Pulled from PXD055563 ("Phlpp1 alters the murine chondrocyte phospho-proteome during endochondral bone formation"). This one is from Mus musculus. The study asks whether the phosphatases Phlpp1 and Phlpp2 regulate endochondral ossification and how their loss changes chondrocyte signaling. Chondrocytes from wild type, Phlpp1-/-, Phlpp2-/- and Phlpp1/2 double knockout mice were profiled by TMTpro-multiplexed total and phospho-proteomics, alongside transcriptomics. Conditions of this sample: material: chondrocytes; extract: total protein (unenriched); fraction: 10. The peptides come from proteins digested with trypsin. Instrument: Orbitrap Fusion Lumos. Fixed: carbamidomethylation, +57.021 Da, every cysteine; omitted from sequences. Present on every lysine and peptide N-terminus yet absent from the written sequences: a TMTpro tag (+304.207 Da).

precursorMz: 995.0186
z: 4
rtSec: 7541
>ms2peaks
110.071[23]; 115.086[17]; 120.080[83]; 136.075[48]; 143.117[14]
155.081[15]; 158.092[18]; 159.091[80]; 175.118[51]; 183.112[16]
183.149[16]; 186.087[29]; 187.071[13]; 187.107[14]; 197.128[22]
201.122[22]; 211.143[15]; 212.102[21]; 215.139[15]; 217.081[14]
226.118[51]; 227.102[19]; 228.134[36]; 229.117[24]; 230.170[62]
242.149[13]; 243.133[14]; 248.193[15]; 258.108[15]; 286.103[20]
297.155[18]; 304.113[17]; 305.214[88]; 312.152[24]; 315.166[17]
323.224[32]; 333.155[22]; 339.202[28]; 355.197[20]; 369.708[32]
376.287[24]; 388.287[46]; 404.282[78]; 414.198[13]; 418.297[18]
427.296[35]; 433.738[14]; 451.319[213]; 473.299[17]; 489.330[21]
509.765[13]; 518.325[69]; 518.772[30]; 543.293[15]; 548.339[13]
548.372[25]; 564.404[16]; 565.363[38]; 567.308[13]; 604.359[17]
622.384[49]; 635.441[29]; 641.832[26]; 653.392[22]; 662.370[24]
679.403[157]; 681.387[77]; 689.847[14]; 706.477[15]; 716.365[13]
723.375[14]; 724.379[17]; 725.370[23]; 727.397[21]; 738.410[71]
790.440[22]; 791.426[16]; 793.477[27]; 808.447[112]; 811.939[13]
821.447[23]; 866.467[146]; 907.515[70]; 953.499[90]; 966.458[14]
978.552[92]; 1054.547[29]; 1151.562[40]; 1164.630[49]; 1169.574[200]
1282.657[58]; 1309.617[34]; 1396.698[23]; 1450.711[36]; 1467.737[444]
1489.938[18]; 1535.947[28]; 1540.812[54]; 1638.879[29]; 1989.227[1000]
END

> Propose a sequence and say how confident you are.
- VNYGQSTDINAFVGAVSLTAADSNLWAVEGGNK - confident, 99%

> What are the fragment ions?
120.080 = F immonium | 136.075 = Y immonium | 158.092 = GQ-CO internal | 159.091 = W immonium | 183.112 = SL-H2O internal | 186.087 = GQ internal | 187.071 = AD internal | 187.107 = VS internal | 197.128 = LT-H2O internal | 201.122 = SL internal | 215.139 = LT internal | 217.081 = TD internal | 228.134 = IN internal | 229.117 = DI internal | 258.108 = AAD internal | 286.103 = STD-H2O internal | 297.155 = SNL-H2O internal | 304.113 = STD internal | 305.214 = whole tag | 315.166 = SNL internal | 333.155 = NAF internal | 376.287 = a1 | 404.282 = b1 | 414.198 = DINA internal | 451.319 = y1 | 518.325 = b2 | 548.339 = y2-NH3 | 565.363 = y2 | 622.384 = y3 | 653.392 = a3 | 679.403 = y4 | 681.387 = b3 | 738.410 = b4 | 790.440 = y5-H2O | 791.426 = y5-NH3 | 808.447 = y5 | 866.467 = b5 | 907.515 = y6 | 953.499 = b6 | 978.552 = y7 | 1054.547 = b7 | 1151.562 = b8-H2O | 1164.630 = y8 | 1169.574 = b8 | 1282.657 = b9 | 1396.698 = b10 | 1450.711 = b11-NH3 | 1467.737 = b11

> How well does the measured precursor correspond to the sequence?
m/z (calc) = 995.0189; error = -0.3 ppm.

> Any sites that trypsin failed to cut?
There are none.